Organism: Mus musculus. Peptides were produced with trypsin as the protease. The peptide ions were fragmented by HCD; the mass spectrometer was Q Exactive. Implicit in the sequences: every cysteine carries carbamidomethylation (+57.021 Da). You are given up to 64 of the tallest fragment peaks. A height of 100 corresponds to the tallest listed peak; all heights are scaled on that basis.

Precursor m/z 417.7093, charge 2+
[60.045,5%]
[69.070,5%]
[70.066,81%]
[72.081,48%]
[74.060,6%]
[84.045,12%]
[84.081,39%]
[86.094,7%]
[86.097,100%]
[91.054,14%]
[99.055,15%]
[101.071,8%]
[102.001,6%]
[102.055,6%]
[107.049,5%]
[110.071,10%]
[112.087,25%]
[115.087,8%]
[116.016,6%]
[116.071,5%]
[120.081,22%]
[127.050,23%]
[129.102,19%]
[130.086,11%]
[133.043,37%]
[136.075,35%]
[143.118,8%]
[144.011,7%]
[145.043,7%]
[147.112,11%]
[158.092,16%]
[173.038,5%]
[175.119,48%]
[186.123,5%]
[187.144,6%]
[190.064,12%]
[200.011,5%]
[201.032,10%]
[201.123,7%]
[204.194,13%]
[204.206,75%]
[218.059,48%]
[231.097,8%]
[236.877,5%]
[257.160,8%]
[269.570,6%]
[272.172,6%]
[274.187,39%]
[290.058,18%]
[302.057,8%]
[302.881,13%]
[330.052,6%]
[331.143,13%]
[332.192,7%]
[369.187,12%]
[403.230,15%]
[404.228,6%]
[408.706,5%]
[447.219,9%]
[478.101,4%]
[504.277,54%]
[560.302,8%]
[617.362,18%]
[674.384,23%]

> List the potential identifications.
CGLTEVR
Confidence: 0.99
Other contenders: none found

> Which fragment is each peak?
imm V (72.081) | imm T (74.060) | imm E-H2O (84.045) | imm L/I (86.097) | imm E (102.055) | imm R-NH3 (112.087) | a1 (133.043) | y1-NH3 (158.092) | y1 (175.119) | a2 (190.064) | b2 (218.059) | internal TE (231.097) | y2-NH3 (257.160) | y2 (274.187) | b3 (331.143) | y3 (403.230) | precursor-H2O(2+) (408.706) | y4 (504.277) | y5 (617.362) | y6 (674.384)

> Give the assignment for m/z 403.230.
The m/z 403.230 peak is y3, meaning the last 3 residues (EVR), charge 1+.

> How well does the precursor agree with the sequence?
Theoretical m/z = 417.7105, thus error = -3.0 ppm.